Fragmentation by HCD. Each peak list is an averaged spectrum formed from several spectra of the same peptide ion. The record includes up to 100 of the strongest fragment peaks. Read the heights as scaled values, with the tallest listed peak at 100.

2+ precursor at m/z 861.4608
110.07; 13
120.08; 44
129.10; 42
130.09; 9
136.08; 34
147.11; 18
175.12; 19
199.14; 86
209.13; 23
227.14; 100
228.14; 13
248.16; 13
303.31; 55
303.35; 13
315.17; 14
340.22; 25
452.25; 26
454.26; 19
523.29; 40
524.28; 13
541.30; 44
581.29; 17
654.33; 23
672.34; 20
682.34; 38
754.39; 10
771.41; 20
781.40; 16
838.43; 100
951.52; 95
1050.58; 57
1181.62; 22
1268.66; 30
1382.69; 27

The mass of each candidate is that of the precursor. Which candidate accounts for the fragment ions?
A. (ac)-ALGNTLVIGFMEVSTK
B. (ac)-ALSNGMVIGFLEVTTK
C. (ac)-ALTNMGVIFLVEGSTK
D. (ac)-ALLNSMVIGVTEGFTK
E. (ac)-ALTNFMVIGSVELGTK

Answer: D
b and y ions matched: 3 for A, 3 for B, 3 for C, 18 for D and 4 for E.

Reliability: high, 99%
Fragment matches: 120.08 -> immonium F | 129.10 -> y1-H2O | 130.09 -> y1-NH3 | 147.11 -> y1 | 199.14 -> a2 | 209.13 -> b2-H2O | 227.14 -> b2 | 228.14 -> int(LN) | 248.16 -> y2 | 315.17 -> int(LNS) | 340.22 -> b3 | 452.25 -> y4 | 454.26 -> b4 | 523.29 -> b5-H2O | 524.28 -> b5-H2O 13C | 541.30 -> b5 | 581.29 -> y5 | 654.33 -> b6-H2O | 672.34 -> b6 | 682.34 -> y6 | 754.39 -> b7-NH3 | 771.41 -> b7 | 781.40 -> y7 | 838.43 -> y8 | 951.52 -> y9 | 1050.58 -> y10 | 1181.62 -> y11 | 1268.66 -> y12 | 1382.69 -> y13